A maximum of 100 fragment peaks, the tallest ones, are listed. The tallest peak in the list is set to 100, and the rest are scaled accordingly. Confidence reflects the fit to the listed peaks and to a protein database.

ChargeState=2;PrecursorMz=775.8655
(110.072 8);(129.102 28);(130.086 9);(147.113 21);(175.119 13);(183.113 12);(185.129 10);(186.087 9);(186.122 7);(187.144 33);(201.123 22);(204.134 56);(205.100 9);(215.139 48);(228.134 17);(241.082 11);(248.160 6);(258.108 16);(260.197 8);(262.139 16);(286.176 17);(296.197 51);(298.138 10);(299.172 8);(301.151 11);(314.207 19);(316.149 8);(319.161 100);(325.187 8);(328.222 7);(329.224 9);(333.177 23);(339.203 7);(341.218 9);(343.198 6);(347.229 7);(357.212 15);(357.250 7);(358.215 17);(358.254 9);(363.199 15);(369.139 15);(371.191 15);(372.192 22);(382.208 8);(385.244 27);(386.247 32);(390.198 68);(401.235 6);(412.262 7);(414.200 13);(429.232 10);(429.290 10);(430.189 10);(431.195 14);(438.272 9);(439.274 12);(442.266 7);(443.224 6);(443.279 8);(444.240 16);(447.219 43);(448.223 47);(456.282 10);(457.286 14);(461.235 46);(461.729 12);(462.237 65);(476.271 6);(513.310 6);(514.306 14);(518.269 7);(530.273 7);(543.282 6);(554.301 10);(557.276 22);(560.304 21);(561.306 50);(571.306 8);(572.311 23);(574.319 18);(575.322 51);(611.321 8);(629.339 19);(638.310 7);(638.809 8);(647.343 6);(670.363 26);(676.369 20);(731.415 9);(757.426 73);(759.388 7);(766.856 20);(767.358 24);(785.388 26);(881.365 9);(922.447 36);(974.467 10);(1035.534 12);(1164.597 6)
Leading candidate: EEQELHDIH[Carbamidomethyl]STR
Probability correct: 0.40
Observed mass: 1549.716 Da
Fragment annotation: [(110.072, "immonium H"), (175.119, "y1+"), (241.082, "b2-H2O+"), (363.199, "y3+"), (369.139, "b3-H2O+"), (461.729, "y7++"), (518.269, "y8++"), (557.276, "y4+"), (638.310, "y10-NH3++"), (638.809, "y10-NH3++ M+1"), (670.363, "y5+"), (766.856, "p-H2O++"), (767.358, "p-NH3++"), (785.388, "y6+"), (881.365, "b7+"), (922.447, "y7+"), (1035.534, "y8+")]

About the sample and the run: Species sampled: Mus musculus. Sample conditions: genotype: wild type. Proteolytic enzyme: trypsin. Fragmentation by HCD; spectra measured on Q Exactive Plus.